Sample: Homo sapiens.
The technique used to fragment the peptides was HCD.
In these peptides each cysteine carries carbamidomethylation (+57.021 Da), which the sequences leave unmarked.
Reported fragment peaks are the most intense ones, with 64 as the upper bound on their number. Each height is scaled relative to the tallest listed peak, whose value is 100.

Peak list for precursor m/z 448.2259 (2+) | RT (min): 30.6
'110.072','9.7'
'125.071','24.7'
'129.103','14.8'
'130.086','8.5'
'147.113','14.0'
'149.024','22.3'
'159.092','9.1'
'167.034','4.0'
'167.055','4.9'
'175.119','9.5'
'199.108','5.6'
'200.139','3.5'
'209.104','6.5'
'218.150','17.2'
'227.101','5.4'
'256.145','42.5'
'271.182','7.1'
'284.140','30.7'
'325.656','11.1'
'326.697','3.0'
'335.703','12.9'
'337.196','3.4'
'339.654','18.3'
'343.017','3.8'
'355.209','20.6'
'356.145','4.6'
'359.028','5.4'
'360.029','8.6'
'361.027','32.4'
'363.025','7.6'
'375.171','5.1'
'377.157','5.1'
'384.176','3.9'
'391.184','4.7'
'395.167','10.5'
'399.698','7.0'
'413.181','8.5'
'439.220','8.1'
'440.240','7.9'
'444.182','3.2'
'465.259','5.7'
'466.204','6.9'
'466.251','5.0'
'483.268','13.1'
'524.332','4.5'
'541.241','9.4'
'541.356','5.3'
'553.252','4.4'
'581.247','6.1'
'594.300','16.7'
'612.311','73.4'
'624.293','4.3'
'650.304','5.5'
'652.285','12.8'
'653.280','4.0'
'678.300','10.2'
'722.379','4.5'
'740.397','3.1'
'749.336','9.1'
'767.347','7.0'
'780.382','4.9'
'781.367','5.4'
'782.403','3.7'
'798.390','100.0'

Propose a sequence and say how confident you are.
* PWEQHAK	99%

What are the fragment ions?
798.390 [y6]; 612.311 [y5]; 256.145 [a2]; 284.140 [b2]; 355.209 [y3]; 339.654 [b5^2]; 218.150 [y2]; 594.300 [y5-18]; 129.103 [y1-18]; 147.113 [y1]; 483.268 [y4]; 395.167 [b3-18]; 678.300 [b5]; 110.072 [immonium H]; 541.241 [b4]; 749.336 [b6]; 159.092 [immonium W]; 413.181 [b3]; 130.086 [y1-17]; 439.220 [precursor-18^2]; 399.698 [y6^2]; 466.204 [int. EQHA]; 209.104 [int. HA]; 581.247 [int. WEQH]; 465.259 [y4-18]; 650.304 [a5]; 781.367 [y6-17]; 375.171 [b6^2]; 780.382 [y6-18]; 391.184 [y6-17^2]; 200.139 [y2-18]; 337.196 [y3-18]

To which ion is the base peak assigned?
The ion observed at m/z 798.390 is y6. It represents the last 6 residues (WEQHAK), charge 1+.

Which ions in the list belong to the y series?
y1, y2, y3, y4, y5 and y6.

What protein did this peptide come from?
Baculoviral IAP repeat-containing protein 8 (BIRC8, Q96P09), residues 55 to 61 (not unique: other genes encoding it, 1).

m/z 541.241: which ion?
mz=541.241; ion=b4; description=the first 4 residues (PWEQ), charge 1+